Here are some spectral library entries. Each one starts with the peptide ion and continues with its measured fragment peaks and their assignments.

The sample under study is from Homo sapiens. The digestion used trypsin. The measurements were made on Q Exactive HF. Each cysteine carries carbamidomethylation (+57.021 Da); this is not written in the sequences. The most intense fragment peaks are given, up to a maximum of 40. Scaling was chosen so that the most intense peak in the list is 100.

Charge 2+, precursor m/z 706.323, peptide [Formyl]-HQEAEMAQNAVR
110.07	70.6% (imm(H))
129.10	15.1%
136.08	12.1%
138.07	7.4% (a1)
147.11	8.8%
166.06	71.4% (b1)
175.12	54.5% (y1)
183.09	21.8%
227.37	19.9%
266.12	39.3% (a2)
272.17	9.2%
294.12	81.5% (b2)
320.14	7.4%
345.22	10.5% (y3)
395.17	16.7% (a3)
423.16	38.1% (b3)
459.26	13.1% (y4)
494.20	15.4% (b4)
587.32	21.5% (y5)
614.79	15.3% (y11-H2O^2)
623.24	22.6% (b5)
658.36	47.4% (y6)
674.81	33.0%
688.33	12.8%
688.81	7.4%
692.32	9.4%
692.83	14.3%
697.32	61.9% (p-H2O^2)
697.82	71.6% (p-H2O^2 13C)
731.75	7.7%
789.40	63.6% (y7)
918.44	67.9% (y8)
989.48	90.4% (y9)
997.14	7.4%
1100.50	11.8%
1118.52	100.0% (y10)
1162.30	9.4%
1229.55	19.5% (y11-NH3)
1246.60	30.2%
1256.59	8.0%
Probability correct: 90%